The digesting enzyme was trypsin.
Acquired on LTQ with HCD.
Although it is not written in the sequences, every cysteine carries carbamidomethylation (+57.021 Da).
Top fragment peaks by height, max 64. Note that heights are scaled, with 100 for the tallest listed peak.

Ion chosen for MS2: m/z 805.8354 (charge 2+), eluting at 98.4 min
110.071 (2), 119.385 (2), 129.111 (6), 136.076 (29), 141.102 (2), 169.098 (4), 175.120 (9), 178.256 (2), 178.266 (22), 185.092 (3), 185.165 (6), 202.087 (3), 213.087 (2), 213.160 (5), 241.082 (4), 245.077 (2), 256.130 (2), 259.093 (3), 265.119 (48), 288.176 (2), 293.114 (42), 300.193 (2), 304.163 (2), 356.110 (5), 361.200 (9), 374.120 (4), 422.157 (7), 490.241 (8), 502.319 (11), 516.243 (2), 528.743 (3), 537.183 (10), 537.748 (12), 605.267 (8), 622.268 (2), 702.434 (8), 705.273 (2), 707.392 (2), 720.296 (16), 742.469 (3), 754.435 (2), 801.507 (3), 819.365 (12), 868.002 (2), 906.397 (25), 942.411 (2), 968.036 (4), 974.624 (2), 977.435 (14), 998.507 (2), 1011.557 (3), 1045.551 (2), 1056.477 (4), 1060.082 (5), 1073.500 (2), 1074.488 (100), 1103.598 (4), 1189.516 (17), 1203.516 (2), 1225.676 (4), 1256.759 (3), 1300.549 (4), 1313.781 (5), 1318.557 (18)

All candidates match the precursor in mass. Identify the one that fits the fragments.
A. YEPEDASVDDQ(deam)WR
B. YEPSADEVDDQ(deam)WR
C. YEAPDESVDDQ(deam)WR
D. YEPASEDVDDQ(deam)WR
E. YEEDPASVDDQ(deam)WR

Answer E: YEEDPASVDDQ(deam)WR.

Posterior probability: 99%
Peak assignments: 1074.49: y(9) | 265.12: a(2) | 293.11: b(2) | 136.08: imm Y | 906.40: y(7) | 1318.56: y(11) | 1189.52: y(10) | 720.30: y(5) | 977.44: y(8) | 537.75: y(9)^2+ | 819.37: y(6) | 537.18: b(4) | 361.20: y(2) | 175.12: y(1) | 605.27: y(4) | 490.24: y(3) | 422.16: b(3) | 356.11: internal-EED-18 | 1300.55: y(11)-18 | 1056.48: y(9)-18 | 169.10: internal-PA | 241.08: internal-EE-18 | 374.12: internal-EED | 528.74: y(9)-18^2+ | 259.09: internal-EE | 185.09: internal-DP-28 | 141.10: internal-PA-28 | 213.09: internal-DP | 256.13: internal-PAS | 705.27: b(6) | 245.08: internal-ED